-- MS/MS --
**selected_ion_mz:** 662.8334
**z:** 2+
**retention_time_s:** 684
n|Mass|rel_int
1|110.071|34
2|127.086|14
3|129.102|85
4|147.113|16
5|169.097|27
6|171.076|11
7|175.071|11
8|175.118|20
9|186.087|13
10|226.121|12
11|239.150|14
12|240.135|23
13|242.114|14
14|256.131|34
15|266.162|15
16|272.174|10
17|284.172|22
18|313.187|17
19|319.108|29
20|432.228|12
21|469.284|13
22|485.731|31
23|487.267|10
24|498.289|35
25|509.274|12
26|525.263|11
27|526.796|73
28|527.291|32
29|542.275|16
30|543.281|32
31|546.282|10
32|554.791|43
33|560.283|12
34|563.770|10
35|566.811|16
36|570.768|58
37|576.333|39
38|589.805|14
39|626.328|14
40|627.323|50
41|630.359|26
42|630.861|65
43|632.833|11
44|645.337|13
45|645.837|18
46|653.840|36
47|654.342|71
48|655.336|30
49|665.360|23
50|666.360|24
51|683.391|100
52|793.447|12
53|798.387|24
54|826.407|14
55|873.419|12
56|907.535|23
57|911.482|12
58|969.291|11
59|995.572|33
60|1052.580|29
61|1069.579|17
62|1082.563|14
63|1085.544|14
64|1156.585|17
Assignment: APASSLHTQEAGR, probability 99%
Modified residues: none
Monoisotopic mass: 1323.6531 Da
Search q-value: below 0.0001
From protein: Supervillin (SVIL, O95425)
Protein positions: 1155-1167
Species: Homo sapiens
Observed mass: 1323.652 Da
Order taken from the database: H7-T8, E10-G12
Marked peaks: 110.07 imm H, 169.10 b2, 175.12 y1, 240.14 b3, 256.13 PAS internal, 432.23 y4, 509.27 b6-18, 527.29 b6, 542.28 y5-18, 543.28 y10^2, 560.28 y5, 627.32 y12^2, 653.84 p-18^2, 798.39 y7, 911.48 y8, 1085.54 y10, 1156.59 y11

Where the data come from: organism=Homo sapiens. Sample details: strain: HaCaT; material: keratinocyte cell lysate; medium: DMEM with 10% fetal bovine serum. Proteolytic enzyme: trypsin. The peptide ions were fragmented by HCD; the mass spectrometer was Orbitrap Fusion.